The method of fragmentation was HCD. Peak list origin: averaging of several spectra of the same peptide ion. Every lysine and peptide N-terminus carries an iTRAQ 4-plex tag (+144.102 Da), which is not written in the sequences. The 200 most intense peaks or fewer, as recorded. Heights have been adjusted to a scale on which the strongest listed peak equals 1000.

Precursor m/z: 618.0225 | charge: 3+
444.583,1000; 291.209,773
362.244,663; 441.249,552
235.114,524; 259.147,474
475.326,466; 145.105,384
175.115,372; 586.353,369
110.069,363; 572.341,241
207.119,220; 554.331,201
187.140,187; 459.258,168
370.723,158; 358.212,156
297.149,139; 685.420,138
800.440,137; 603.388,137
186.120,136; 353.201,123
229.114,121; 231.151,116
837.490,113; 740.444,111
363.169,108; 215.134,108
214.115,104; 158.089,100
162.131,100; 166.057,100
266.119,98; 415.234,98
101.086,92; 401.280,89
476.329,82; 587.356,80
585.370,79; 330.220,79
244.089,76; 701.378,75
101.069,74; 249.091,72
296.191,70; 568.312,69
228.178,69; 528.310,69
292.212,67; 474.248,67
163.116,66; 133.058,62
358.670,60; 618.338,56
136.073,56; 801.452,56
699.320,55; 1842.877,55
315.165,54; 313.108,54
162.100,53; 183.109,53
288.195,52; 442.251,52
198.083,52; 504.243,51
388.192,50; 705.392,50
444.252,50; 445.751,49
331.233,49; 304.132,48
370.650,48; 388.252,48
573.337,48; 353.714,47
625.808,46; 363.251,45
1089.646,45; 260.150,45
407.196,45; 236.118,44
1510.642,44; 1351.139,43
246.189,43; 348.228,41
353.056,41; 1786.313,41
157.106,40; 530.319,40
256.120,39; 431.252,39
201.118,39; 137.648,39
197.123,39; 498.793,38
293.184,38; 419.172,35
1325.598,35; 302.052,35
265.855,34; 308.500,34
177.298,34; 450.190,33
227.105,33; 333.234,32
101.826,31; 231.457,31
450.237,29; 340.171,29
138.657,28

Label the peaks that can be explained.
  291.209 y1 +K
  362.244 y2 +A
  475.326 y3 +L
  603.388 y4 +Q
  740.444 y5 +H
  370.723 y5^2
  837.490 y6 +P
  259.147 b1 +N
  358.212 b2 +V
  459.258 b3 +T
  572.341 b4 +I
  685.420 b5 +L
  800.440 b6 +D
  585.370 y4-H2O
  586.353 y4-NH3
  441.249 b3-H2O
  554.331 b4-H2O
  231.151 a1
  330.220 a2
  183.109 internal VT-H2O
  187.140 internal TI-CO
  197.123 internal TI-H2O
  201.118 internal VT
  207.119 internal PH-CO
  215.134 internal TI
  229.114 internal LD
  235.114 internal PH
  244.089 internal DQ
  266.119 internal HQ
  363.169 internal PHQ
  450.237 internal HQLA
  101.069 immonium Q
  110.069 immonium H
  145.105 tag ion
  236.118 internal PH M+1
  260.150 b1 M+1
  292.212 y1 M+1
  363.251 y2 M+1
  442.251 b3-H2O M+1
  476.329 y3 M+1
  573.337 b4 M+1
  587.356 y4-NH3 M+1
  801.452 b6 M+1

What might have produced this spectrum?
NVTILDQSPHQLAK, probability 0.99